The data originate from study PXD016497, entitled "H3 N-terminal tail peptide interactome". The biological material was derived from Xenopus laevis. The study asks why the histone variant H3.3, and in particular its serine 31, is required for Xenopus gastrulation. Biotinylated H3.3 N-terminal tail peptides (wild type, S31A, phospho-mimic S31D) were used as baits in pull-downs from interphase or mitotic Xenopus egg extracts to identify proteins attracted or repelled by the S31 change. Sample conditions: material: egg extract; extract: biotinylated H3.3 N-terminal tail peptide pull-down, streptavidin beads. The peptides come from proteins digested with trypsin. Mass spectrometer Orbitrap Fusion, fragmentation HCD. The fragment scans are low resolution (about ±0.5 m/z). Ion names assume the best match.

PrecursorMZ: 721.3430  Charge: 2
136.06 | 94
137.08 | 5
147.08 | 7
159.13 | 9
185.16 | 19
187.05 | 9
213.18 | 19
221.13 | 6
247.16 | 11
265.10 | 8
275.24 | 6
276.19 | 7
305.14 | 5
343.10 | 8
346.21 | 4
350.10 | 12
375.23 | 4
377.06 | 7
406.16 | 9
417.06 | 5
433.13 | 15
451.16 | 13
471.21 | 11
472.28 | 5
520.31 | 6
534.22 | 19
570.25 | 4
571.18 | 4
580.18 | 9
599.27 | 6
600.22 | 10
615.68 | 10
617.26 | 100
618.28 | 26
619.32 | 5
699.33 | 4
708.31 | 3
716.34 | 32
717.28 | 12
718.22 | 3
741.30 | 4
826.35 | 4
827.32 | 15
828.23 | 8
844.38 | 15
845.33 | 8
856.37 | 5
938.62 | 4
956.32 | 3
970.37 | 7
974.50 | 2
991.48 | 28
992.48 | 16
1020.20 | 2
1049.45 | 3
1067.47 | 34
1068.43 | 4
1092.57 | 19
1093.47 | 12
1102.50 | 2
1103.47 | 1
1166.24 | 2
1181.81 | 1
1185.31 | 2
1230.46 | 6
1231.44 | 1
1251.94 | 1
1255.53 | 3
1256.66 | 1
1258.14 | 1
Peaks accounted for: y1+ at 147.08; y2+ at 275.24; y3+ at 406.16; y4+ at 520.31; y5+ at 617.26; y6+ at 716.34; y7+ at 844.38; y8+ at 991.48; y9+ at 1092.57; y10+ at 1255.53; b2+ at 187.05; b3+ at 350.10; b4+ at 451.16; y5-H2O+ at 599.27; y5-NH3+ at 600.22; y6-NH3+ at 699.33; y7-H2O+ at 826.35; y7-NH3+ at 827.32; y8-NH3+ at 974.50; b4-H2O+ at 433.13; b5-H2O+ at 580.18; b6-H2O+ at 708.31; a2+ at 159.13; a5+ at 570.25; imm. Y at 136.06; y5+ 13C at 618.28; y6+ 13C at 717.28; y7-NH3+ 13C at 828.23; y7+ 13C at 845.33; y8+ 13C at 992.48; y9+ 13C at 1093.47; y10+ 13C at 1256.66
Leading candidate: DAYTFQVPNMQK
Conf.: 99%
Molecular formula: C64H96N16O20S
Monoisotopic mass: 1440.6708 Da
Explained intensity: 67%
Backbone bonds with an ion: 10 of 11
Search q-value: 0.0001
Residues the ladder does not order: D1-A2